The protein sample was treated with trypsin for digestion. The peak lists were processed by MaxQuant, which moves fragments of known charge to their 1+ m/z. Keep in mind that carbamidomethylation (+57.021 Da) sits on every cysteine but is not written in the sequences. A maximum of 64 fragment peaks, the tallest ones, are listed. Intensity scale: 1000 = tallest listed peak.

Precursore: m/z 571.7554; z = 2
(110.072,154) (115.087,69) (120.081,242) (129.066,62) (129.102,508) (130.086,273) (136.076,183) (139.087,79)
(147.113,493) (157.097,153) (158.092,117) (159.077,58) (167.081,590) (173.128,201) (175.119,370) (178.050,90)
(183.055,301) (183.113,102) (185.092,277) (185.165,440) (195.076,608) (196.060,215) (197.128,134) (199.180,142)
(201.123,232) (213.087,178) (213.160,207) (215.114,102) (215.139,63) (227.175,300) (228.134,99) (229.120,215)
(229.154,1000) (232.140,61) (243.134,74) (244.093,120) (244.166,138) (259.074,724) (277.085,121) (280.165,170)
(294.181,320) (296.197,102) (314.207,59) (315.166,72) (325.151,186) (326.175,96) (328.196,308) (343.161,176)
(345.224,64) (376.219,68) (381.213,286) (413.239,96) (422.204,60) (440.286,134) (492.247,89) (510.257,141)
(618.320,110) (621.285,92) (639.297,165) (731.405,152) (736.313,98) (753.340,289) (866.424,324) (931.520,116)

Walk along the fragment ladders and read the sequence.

With m/z 571.7554 and charge 2+, the precursor has a neutral mass of 1141.496 Da.

The y series is read from the C-terminus and starts from water plus a proton (19.018):
y1 147.113: +128.095 = K
y2 294.181: +147.068 = F
y3 381.213: +87.032 = S
y4 510.257: +129.044 = E
y5 639.297: +129.040 = E
y6 753.340: +114.043 = N
y7 866.424: +113.084 = L/I
MH+ - last y ion: 276.08 = a gap that fits E + M(+15.99) (order open)

From these steps alone: {276.08}LNEESFK. L is written for L/I.

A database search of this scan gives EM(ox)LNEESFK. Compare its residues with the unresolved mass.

276.08 Da is EM(ox), whose residues add up to 276.078.
Calculated mass 1141.496 Da; observed 1141.496 Da.

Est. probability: 0.99
Peak identities: {"259.074": "b2-H2O+", "129.102": "y1-H2O+", "147.113": "y1+", "866.424": "y7+", "294.181": "y2+", "753.340": "y6+", "381.213": "y3+", "130.086": "y1-NH3+", "120.081": "immonium F", "213.087": "b2-CH4SO+", "639.297": "y5+", "510.257": "y4+", "277.085": "b2+", "736.313": "y6-NH3+", "621.285": "y5-H2O+", "492.247": "y4-H2O+"}